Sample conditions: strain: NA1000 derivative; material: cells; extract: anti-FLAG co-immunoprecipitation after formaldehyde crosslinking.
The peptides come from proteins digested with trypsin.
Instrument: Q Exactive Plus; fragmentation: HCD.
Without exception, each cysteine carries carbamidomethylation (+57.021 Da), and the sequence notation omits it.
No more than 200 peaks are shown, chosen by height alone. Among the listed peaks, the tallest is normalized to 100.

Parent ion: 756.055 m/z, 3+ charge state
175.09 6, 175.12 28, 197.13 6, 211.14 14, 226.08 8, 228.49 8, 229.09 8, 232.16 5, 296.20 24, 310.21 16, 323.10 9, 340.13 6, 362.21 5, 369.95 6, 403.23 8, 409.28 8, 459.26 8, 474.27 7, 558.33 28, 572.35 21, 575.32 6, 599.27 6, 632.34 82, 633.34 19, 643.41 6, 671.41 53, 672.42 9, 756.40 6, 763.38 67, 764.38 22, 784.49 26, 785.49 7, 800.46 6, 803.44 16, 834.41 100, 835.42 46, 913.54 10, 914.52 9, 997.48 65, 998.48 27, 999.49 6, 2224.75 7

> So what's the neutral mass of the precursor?
Neutral mass: 2265.143 Da; formula: (m/z − 1.00728) × 3.

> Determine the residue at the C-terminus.
Arginine [R].

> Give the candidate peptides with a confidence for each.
{"LPVVYVIENNQYAMGTAVER": "very high, 99%"}

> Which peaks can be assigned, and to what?
175.12 y1, 197.13 internal-PV, 211.14 b2, 229.09 internal-NN, 296.20 internal-PVV, 310.21 b3, 362.21 internal-VVY, 403.23 y3, 409.28 b4, 459.26 internal-PVVY, 474.27 y4, 558.33 internal-PVVYV, 572.35 b5, 575.32 y5, 632.34 y6, 633.34 y6 M+1, 643.41 a6, 671.41 b6, 672.42 b6 M+1, 763.38 y7, 764.38 y7 M+1, 784.49 b7, 785.49 b7 M+1, 834.41 y8, 835.42 y8 M+1, 913.54 b8, 997.48 y9, 998.48 y9 M+1, 999.49 y9 M+2